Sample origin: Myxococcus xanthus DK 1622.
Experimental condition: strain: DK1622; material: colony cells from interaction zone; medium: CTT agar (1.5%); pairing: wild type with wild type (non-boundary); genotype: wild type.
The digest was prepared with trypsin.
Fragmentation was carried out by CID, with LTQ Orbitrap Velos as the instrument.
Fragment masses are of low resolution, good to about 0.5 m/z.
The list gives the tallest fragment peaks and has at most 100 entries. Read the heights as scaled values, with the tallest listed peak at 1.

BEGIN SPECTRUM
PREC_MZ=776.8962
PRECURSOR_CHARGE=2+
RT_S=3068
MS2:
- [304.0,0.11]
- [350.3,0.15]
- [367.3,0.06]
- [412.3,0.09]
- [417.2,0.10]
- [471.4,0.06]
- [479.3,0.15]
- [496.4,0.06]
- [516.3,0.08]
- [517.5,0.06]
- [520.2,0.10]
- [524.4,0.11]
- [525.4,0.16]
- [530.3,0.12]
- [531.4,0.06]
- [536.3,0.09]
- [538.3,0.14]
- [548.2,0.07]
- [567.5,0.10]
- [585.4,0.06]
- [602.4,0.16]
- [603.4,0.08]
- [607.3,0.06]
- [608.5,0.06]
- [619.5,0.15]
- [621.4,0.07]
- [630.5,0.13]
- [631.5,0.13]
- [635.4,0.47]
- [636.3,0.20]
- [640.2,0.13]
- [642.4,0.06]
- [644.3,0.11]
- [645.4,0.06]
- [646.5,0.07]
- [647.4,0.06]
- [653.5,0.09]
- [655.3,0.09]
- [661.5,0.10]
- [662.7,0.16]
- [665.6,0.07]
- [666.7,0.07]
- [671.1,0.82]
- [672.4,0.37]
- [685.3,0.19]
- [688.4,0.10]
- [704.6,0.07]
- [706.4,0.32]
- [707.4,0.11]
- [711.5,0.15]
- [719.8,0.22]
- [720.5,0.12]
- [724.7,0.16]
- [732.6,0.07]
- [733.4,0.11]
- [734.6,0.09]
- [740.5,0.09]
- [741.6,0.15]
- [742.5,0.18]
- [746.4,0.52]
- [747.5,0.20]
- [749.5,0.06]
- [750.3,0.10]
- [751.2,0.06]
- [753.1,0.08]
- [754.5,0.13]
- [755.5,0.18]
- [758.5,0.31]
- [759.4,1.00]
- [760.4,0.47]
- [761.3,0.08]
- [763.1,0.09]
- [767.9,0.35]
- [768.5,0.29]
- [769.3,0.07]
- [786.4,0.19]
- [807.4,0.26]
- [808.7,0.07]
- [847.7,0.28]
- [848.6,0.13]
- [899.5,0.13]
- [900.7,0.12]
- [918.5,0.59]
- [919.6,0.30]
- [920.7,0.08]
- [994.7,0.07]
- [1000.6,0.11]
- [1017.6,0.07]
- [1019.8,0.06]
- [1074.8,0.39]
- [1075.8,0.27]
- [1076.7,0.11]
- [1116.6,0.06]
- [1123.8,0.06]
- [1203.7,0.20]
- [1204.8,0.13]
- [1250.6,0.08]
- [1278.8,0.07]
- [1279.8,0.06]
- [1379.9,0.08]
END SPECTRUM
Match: LVHEGVATPEMVDR, 0.99
Calculated mass: 1551.7715 Da | Mass error: +4.1 ppm | Backbone bonds with an ion: 9 of 13 | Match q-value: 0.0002 | Protein: 3-hydroxyacyl-CoA dehydrogenase (MXAN_2179, Q1DAC1) | Species: Myxococcus xanthus
Peak annotations: 520.2 is y4; 746.4 is y6; 918.5 is y8; 1017.6 is y9; 1074.8 is y10; 1203.7 is y11; 602.4 is y11^2+; 671.1 is y12^2+; 720.5 is y13^2+; 350.3 is b3; 479.3 is b4; 536.3 is b5; 635.4 is b6; 706.4 is b7; 807.4 is b8; 1000.6 is y9-17; 688.4 is b7-18; 607.3 is a6; 767.9 is precursor-18^2+; 636.3 is b6 13C; 707.4 is b7 13C; 747.5 is y6 13C; 919.6 is y8 13C; 1075.8 is y10 13C; 1204.8 is y11 13C